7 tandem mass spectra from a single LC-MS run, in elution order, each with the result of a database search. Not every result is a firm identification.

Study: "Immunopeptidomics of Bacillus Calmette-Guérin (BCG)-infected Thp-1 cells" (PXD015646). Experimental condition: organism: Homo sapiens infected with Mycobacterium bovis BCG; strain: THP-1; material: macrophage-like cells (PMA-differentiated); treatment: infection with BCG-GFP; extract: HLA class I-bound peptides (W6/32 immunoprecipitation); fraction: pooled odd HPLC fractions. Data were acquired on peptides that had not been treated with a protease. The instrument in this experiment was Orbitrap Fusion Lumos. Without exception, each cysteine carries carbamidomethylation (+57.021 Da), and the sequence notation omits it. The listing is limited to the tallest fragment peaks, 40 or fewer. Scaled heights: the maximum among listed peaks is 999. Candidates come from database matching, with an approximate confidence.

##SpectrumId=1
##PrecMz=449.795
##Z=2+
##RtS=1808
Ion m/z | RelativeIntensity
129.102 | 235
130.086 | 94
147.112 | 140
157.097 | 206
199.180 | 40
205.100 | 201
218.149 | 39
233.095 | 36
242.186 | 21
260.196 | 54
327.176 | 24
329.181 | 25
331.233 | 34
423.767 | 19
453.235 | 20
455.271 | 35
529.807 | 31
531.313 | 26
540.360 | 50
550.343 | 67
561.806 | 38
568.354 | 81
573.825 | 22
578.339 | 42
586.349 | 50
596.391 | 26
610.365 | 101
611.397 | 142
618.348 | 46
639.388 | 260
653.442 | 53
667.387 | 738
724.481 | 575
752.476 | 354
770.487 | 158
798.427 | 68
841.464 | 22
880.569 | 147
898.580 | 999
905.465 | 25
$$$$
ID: (+42.01)-AGRKLALK
Posterior probability: 0.85
Also possible: another sequence or form, 0.15
Measured neutral mass: 897.575 Da; Order taken from the database: A1-R3
Fragment ions: {"p": 898.58, "a7": 724.48, "b7": 752.48, "b6": 639.39, "y1-18": 129.10, "a6": 611.40, "y1": 147.11, "y1-17": 130.09, "b5": 568.35, "b5-18": 550.34, "y2": 260.20, "a5": 540.36, "b4": 455.27, "y3": 331.23, "b3": 327.18, "y2-18": 242.19}

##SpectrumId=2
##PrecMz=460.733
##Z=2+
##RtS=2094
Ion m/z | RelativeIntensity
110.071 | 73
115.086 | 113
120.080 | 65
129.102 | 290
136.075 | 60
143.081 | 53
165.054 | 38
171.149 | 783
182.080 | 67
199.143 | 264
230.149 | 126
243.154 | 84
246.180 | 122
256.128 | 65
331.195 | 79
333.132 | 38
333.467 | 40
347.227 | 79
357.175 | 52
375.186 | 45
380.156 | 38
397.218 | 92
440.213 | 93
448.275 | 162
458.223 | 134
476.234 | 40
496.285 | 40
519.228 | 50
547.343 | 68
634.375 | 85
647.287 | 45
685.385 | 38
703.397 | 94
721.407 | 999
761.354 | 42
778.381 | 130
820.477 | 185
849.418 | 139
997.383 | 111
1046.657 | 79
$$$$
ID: no confident match
Measured neutral mass: 919.451 Da

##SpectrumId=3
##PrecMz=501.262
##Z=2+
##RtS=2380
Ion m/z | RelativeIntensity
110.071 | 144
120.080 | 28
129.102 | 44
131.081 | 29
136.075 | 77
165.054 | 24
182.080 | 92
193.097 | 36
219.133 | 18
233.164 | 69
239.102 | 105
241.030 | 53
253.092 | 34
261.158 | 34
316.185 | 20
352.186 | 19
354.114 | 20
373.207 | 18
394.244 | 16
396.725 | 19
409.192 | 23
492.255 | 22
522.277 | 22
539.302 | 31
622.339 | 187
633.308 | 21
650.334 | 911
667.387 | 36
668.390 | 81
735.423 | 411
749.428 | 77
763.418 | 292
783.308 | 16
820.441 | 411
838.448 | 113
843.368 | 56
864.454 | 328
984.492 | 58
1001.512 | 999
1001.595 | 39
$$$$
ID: HPRSTALGY
Posterior probability: 0.90
Measured neutral mass: 1000.509 Da; Order taken from the database: P2-A6
Fragment ions: {"p": 1001.51, "b6": 650.33, "b8": 820.44, "a7": 735.42, "y8": 864.45, "b7": 763.42, "a6": 622.34, "imm. H": 110.07, "y2": 239.10, "y1": 182.08, "imm. Y": 136.08, "p-18^2": 492.26, "b6-17": 633.31, "y3": 352.19, "b3-18": 373.21}

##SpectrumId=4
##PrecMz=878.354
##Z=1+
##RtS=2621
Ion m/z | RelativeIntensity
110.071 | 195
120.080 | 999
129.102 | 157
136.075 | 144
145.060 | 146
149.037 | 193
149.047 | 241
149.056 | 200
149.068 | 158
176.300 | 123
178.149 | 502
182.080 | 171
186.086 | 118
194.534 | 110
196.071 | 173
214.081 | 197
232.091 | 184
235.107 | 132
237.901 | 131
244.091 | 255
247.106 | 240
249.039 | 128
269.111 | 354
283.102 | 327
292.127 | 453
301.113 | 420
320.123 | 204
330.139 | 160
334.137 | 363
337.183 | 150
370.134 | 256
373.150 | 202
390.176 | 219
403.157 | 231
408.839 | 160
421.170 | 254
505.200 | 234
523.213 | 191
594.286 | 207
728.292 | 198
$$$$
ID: SGFSGSSSY
Posterior probability: 0.90
Measured neutral mass: 877.347 Da; Order taken from the database: S1-G2, S4-S6
Fragment ions: {"imm. F": 120.08, "b3": 292.13, "y2": 269.11, "b6-18": 505.20, "int SGS-18": 214.08, "b6": 523.21, "int SGS": 232.09, "y1": 182.08, "b2": 145.06, "imm. Y": 136.08}

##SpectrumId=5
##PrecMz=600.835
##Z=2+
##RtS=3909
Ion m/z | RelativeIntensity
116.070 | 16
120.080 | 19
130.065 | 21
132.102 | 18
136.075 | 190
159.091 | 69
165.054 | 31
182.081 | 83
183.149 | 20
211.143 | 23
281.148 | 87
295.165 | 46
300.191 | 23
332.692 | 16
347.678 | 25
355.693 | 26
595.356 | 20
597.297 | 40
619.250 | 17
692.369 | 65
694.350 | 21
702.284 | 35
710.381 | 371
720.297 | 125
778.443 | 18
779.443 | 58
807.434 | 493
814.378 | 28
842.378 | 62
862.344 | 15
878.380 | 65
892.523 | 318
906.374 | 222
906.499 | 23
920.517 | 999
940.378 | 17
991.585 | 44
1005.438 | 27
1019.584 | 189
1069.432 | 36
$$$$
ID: LPREVDPLVY
Posterior probability: 0.90
Also possible: IPRDDPLVLY, 0.05
Measured neutral mass: 1199.655 Da; Order taken from the database: L1-P2, R3-V5
Fragment ions under the best match: {"b8": 920.52, "b7": 807.43, "b6": 710.38, "a8": 892.52, "imm. Y": 136.08, "b9": 1019.58, "y2": 281.15, "y1": 182.08, "b6-18": 692.37, "a7": 779.44, "a9": 991.59, "int PREVD": 597.30, "b6^2": 355.69, "b2": 211.14, "int PREVDP": 694.35, "b5": 595.36, "a2": 183.15}

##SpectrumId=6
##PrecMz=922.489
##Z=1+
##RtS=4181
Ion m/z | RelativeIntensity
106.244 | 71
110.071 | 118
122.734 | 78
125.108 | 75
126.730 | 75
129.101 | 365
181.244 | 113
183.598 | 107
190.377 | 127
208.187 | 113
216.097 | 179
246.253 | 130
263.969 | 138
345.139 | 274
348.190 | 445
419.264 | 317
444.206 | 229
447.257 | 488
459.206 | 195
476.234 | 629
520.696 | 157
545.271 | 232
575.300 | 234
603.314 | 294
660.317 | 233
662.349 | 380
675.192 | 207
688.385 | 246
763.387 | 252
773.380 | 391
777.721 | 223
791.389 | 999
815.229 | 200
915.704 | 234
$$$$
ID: YALVSQEL
Posterior probability: 0.95
Measured neutral mass: 921.482 Da; Order taken from the database: Y1-A2, S5-Q6
Fragment ions: {"b7": 791.39, "y4": 476.23, "b4": 447.26, "b3": 348.19, "b7-18": 773.38, "b6": 662.35, "a4": 419.26, "int SQE": 345.14, "y6": 688.39, "y5": 575.30, "int VSQE": 444.21, "y4-17": 459.21, "int SQ": 216.10}

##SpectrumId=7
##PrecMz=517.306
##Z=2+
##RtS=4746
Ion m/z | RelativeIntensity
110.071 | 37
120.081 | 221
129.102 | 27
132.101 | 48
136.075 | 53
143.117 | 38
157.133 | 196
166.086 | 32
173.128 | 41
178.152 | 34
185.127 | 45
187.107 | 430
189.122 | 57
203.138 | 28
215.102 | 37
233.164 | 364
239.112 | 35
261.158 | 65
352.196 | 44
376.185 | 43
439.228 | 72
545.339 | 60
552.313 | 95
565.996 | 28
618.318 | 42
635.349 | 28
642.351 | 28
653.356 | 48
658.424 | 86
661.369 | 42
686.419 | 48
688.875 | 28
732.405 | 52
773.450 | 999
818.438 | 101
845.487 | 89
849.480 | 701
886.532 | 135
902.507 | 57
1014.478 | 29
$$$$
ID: FIDLSRVAI
Posterior probability: 0.98
Measured neutral mass: 1032.597 Da; Order taken from the database: S5-R6
Fragment ions: {"y7": 773.45, "a2": 233.16, "imm. F": 120.08, "y8": 886.53, "y6": 658.42, "b2": 261.16, "y5": 545.34, "b8": 902.51, "b6": 732.41, "y1": 132.10, "y2-18": 185.13, "b3": 376.19, "y2": 203.14}